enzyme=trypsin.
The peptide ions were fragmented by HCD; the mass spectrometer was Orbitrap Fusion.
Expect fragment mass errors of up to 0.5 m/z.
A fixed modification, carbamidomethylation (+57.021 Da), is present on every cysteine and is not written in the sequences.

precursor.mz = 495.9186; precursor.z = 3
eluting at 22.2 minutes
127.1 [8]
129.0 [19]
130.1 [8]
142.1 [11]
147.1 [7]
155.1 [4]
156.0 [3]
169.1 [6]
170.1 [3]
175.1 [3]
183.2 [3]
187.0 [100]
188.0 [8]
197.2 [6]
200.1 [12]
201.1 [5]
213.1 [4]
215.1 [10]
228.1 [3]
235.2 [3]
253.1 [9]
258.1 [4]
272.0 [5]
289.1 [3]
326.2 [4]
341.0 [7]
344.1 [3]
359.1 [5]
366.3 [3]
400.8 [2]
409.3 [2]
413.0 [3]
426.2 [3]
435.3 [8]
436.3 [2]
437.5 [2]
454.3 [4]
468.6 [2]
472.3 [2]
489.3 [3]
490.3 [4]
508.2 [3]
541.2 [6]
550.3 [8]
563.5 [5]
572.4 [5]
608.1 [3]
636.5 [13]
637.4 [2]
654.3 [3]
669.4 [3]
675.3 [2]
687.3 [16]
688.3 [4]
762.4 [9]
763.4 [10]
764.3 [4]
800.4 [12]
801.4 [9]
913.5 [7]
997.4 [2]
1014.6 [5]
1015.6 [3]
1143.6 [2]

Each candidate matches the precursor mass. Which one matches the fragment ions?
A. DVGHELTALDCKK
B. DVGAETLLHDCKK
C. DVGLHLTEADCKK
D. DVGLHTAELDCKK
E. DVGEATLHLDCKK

Option B. b and y ions that find a matching peak: 10 for A, 18 for B, 9 for C, 8 for D and 14 for E.

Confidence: 99%
Identified fragments:
a2 187.0
y1-H2O 129.0
y5 687.3
y11 2+ 636.5
y6 800.4
b2 215.1
y3 435.3
y4 550.3
y1 147.1
y7 913.5
b2-H2O 197.2
y9 2+ 572.4
y8 1014.6
b5-H2O 454.3
y5 isotope 688.3
y8 isotope 1015.6
y3 isotope 436.3
b5 472.3
y9 1143.6